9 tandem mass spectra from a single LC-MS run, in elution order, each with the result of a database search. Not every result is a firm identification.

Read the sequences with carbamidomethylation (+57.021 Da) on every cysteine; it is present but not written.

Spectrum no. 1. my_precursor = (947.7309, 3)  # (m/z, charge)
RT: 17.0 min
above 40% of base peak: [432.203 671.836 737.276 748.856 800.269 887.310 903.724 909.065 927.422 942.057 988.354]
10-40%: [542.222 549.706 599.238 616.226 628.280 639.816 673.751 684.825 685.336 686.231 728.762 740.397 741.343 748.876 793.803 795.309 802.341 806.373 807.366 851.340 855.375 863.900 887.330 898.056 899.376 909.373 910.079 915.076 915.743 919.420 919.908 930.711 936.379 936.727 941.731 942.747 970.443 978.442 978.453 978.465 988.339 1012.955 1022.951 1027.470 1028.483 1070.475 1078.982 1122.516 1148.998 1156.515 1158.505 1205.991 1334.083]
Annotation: 432.203 (y3); 686.231 (y5); 800.269 (y6); 887.310 (y7); 988.354 (y8); 737.276 (y12^2); 793.803 (y13^2); 1027.470 (b8); 628.280 (b10^2); 684.825 (b11^2); 748.856 (b12^2); 806.373 (b13^2); 927.422 (b15^2); 549.706 (y9-H2O^2); 728.762 (y12-NH3^2); 1012.955 (b17-NH3^2); 1156.515 (b20-H3PO4^2); 915.076 (precursor-H3PO4^3); 941.731 (precursor-H2O^3); 942.057 (precursor-NH3^3)
Sequences that fit:
1. RQLQEDQENNLQDNQTSNSS(ph)PCR | 0.75
2. RQLQEDQENNLQDNQTSNS(ph)SPCR | 0.10
These differ only in where the modification sits.

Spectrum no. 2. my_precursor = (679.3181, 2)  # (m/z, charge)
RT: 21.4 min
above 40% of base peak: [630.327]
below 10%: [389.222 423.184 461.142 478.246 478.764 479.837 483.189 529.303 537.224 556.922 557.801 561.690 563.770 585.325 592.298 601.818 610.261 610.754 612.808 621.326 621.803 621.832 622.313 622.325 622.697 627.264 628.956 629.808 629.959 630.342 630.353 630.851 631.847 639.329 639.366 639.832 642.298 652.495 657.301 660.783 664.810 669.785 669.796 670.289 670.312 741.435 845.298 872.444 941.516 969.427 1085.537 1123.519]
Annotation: 389.222 (y3); 585.325 (y5); 741.435 (y6); 478.764 (y8^2); 1123.519 (y9); 969.427 (b8); 1085.537 (b10-H3PO4); 630.327 (precursor-H3PO4^2); 670.312 (precursor-H2O^2)
Sequences that fit:
1. SFS(ph)SQRPVVDR | 0.65
2. S(ph)FSSQRPVVDR | 0.30
These differ only in where the modification sits.

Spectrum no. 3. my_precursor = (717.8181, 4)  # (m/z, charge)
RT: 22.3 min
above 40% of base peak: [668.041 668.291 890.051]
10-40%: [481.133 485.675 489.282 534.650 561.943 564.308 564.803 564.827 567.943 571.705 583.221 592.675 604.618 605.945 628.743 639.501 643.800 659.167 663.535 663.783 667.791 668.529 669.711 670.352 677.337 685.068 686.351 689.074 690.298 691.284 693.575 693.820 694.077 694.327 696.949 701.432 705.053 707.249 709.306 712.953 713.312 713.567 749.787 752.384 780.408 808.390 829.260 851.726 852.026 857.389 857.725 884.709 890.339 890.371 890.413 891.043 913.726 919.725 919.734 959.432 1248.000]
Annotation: 489.282 (y4); 780.408 (y7); 564.308 (y10^2); 890.051 (y23^3); 667.791 (y23^4); 670.352 (b6); 959.432 (b9); 749.787 (b13^2); 696.949 (b18^3); 677.337 (y12-NH3^2); 713.312 (precursor-H2O^4); 713.567 (precursor-NH3^4)
Sequences that fit:
1. LSPERSSDSES(ph)NENEPHLPHGVSQR | 0.35
2. LSPERSSDS(ph)ESNENEPHLPHGVSQR | 0.20
3. LSPERSS(ph)DSESNENEPHLPHGVSQR | 0.20
4. LS(ph)PERSSDSESNENEPHLPHGVSQR | 0.15
These differ only in where the modification sits.

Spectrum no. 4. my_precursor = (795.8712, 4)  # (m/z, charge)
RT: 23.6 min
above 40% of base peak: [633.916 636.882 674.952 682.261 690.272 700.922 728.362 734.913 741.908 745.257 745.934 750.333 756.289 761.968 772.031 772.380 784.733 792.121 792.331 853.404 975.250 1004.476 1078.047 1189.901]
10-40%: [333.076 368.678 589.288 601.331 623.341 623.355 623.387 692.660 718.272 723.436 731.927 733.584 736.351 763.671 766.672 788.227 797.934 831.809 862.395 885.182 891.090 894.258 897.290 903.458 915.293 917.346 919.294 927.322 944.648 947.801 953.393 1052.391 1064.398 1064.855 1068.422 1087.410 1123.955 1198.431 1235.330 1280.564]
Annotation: 589.288 (y5); 736.351 (y6); 368.678 (y6^2)
Sequences that fit:
1. FS(ph)NMKQWNVNWEIKMVTVEFADEVR | 0.30
2. FSNMKQWNVNWEIKMVT(ph)VEFADEVR | 0.20
3. SSSPAGET(ph)EGDREPQARPGEGTAPLPPPGQK | 0.05

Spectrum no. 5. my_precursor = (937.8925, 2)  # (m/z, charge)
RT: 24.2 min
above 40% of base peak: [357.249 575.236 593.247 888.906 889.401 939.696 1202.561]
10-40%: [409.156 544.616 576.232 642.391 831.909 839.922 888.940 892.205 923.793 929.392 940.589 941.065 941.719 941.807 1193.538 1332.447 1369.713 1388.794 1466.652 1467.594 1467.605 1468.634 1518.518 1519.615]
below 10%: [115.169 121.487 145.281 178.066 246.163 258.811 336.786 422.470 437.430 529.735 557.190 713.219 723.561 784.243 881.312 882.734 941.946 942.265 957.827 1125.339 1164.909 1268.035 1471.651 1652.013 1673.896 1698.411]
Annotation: 357.249 (y3); 642.391 (y6); 1202.561 (y11); 1466.652 (y13); 409.156 (b3); 1332.447 (b11); 1518.518 (b13); 575.236 (b5-H3PO4); 888.906 (precursor-H3PO4^2); 929.392 (precursor-NH3^2); 889.401 (precursor-H3PO4^2 13C)
Sequences that fit:
1. RAT(ph)PS(ph)PCSSEVGEPIK | 0.85

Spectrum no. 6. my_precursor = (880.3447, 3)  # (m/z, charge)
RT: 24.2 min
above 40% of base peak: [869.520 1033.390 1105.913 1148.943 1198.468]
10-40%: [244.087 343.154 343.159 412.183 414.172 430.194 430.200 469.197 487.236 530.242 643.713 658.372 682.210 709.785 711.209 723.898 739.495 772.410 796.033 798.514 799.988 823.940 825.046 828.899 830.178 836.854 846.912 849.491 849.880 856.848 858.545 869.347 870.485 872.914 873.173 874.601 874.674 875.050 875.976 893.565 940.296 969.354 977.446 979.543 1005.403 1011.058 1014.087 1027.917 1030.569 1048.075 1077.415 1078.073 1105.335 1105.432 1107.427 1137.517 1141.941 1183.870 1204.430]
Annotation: 1077.415 (y8); 969.354 (y15^2); 1033.390 (y17^2); 1105.432 (y19^2); 1148.943 (y20^2); 1198.468 (y21^2); 343.159 (b3); 430.194 (b4); 412.183 (b4-H2O); 469.197 (b5-H2O); 874.674 (precursor-NH3^3)
Sequences that fit:
1. DQVSGSGANNTEWDTGY(ph)DSDERR | 0.80
2. DQVSGSGANNTEWDTGYDS(ph)DERR | 0.05
These differ only in where the modification sits.

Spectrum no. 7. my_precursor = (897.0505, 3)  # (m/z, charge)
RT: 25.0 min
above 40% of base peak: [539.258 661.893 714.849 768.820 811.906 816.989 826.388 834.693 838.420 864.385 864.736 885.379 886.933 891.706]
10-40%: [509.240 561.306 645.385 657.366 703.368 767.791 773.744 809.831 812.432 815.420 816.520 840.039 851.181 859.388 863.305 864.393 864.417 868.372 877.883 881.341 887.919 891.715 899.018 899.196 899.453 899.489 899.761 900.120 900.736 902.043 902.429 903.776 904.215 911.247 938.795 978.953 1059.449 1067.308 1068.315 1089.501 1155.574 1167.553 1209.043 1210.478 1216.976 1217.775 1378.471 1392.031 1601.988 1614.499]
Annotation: 561.306 (y5); 703.368 (y7); 1155.574 (y11); 811.906 (y15^2); 1067.308 (b8); 1378.471 (b11); 767.791 (b12^2); 1059.449 (b19-H3PO4^2); 1209.043 (b22-H3PO4^2); 864.385 (precursor-H3PO4^3); 1068.315 (b8 13C)
Sequences that fit:
1. TRS(ph)WDSSS(ph)PVDRPEPEAASPTTR | 0.25
2. TRSWDS(ph)SS(ph)PVDRPEPEAASPTTR | 0.20
3. T(ph)RSWDSSS(ph)PVDRPEPEAASPTTR | 0.10
4. TRS(ph)WDS(ph)SSPVDRPEPEAASPTTR | 0.10
These differ only in where the modification sits.

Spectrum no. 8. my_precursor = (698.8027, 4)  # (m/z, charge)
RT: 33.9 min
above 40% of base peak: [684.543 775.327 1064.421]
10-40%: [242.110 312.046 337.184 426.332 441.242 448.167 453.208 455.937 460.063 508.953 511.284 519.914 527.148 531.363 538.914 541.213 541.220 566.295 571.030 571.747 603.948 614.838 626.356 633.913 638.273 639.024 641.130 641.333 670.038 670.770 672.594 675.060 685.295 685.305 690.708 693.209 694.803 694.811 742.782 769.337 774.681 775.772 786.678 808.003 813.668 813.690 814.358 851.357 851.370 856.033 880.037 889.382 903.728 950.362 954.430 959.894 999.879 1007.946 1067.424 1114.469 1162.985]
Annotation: 453.208 (y3); 670.770 (y10^2); 742.782 (y12^2); 541.220 (y13^3); 950.362 (y15^2); 633.913 (y15^3); 1064.421 (y17^2); 775.327 (y19^3); 880.037 (y22^3); 684.543 (y23^4); 242.110 (b3); 566.295 (b6); 337.184 (b4-H2O)
Sequences that fit:
1. GPSLNPVLDYDHGSRSQESGY(ph)YDR | 0.40
2. GPSLNPVLDY(ph)DHGSRSQESGYYDR | 0.40
3. GPSLNPVLDYDHGSRSQESGYY(ph)DR | 0.05
These differ only in where the modification sits.

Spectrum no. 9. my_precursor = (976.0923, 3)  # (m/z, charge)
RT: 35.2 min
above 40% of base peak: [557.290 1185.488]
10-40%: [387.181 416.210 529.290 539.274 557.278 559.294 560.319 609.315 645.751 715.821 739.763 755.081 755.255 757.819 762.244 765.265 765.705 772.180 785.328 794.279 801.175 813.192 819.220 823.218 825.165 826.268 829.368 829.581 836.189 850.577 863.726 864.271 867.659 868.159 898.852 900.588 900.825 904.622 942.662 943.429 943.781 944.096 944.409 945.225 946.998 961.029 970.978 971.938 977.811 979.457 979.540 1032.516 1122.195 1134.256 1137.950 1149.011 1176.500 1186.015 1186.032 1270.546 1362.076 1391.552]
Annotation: 1185.488 (y20^2); 1270.546 (y22^2); 387.181 (b4); 557.290 (b6); 1362.076 (b24^2); 1176.500 (y20-H2O^2); 539.274 (b6-H2O); 943.429 (precursor-H3PO4^3)
Sequences that fit:
1. TGDLGIPPNPEDRS(ph)PS(ph)PEPIYNSEGK | 0.20
2. TGDLGIPPNPEDRSPS(ph)PEPIY(ph)NSEGK | 0.15
3. TGDLGIPPNPEDRS(ph)PSPEPIY(ph)NSEGK | 0.10
4. TGDLGIPPNPEDRSPS(ph)PEPIYNS(ph)EGK | 0.05
These differ only in where the modification sits.

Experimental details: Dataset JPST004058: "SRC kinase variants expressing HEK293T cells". In terms of species, the sample is from Homo sapiens. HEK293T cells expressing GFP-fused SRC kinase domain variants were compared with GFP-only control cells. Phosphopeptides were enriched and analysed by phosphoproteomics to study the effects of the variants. The sample: strain: HEK293T; material: cell lysate; extract: TiO2 phosphopeptide enrichment. Proteins were proteolysed with trypsin.